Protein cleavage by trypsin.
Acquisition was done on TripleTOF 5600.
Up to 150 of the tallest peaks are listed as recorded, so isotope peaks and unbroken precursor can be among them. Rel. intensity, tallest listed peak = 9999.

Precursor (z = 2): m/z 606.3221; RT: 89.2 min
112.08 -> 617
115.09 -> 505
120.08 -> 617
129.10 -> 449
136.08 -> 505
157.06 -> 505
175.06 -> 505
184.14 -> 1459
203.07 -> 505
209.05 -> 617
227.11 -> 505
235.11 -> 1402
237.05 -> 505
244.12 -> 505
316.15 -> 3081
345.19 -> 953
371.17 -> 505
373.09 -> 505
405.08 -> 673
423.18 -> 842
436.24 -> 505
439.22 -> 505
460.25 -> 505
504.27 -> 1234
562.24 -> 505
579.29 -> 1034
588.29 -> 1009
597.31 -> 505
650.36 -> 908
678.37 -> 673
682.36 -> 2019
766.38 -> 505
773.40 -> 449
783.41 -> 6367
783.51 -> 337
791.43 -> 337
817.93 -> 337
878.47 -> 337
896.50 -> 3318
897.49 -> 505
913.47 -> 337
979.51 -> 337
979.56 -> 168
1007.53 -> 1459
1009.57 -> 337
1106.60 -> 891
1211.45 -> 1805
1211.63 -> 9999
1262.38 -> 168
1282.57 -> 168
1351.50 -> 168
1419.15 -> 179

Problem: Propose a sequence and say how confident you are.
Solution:
  SDLITSRPHVS: 0.99

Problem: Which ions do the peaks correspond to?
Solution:
ion	m/z
p	1211.63
y7	783.41
y8	896.50
b3	316.15
y6	682.36
b9	1007.53
b9^2+	504.27
b10	1106.60
y7-NH3	766.38
b2	203.07
p-H2O^2+	597.31
y8-H2O	878.47
y9	1009.57

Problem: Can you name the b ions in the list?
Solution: b2, b3, b9 and b10.

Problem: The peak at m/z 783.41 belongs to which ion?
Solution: The signal at m/z 783.41 corresponds to y7, namely the last 7 residues (TSRPHVS), charge 1+.